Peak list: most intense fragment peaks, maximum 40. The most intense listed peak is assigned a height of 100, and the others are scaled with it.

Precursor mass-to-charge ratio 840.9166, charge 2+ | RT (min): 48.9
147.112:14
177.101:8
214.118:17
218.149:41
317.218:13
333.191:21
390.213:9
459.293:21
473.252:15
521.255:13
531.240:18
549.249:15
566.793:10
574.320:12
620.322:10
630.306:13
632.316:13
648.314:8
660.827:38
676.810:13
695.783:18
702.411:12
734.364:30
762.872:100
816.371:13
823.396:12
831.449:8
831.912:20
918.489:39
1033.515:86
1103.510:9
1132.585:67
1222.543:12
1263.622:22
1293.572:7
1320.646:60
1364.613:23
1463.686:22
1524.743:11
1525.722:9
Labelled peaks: 147.112 is y1 | 214.118 is b3 | 218.149 is y2 | 317.218 is y3 | 459.293 is y5 | 521.255 is a6 | 531.240 is b6-H2O | 549.249 is b6 | 566.793 is y11^2 | 574.320 is y6 | 620.322 is a7 | 630.306 is b7-H2O | 632.316 is y12^2 | 648.314 is b7 | 660.827 is y13^2 | 702.411 is y7 | 734.364 is y14^2 | 762.872 is y15^2 | 831.449 is y8 | 831.912 is parent-H2O^2 | 918.489 is y9 | 1033.515 is y10 | 1132.585 is y11 | 1222.543 is b12 | 1263.622 is y12 | 1293.572 is b13 | 1320.646 is y13 | 1364.613 is b14 | 1463.686 is b15 | 1524.743 is y15
First choice: GVGFGMVDSEKDAAVAK
Estimated probability: 99%
Next best: none close
Mods: none
Chemical formula: C72H117N19O25S
Monoisotopic mass: 1679.8189 Da
Precursor mass error: -0.1 ppm
Bond coverage: 15 of 16
Protein match: Calsequestrin (CASQ1, A0A8D0QQ55)
Residues: 103-119
Measured neutral mass: 1679.819 Da

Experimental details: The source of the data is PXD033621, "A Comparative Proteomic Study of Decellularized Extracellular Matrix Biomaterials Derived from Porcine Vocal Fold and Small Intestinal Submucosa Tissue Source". Material from Sus scrofa was analysed. The proteins were cleaved with trypsin. Spectra from Orbitrap Fusion.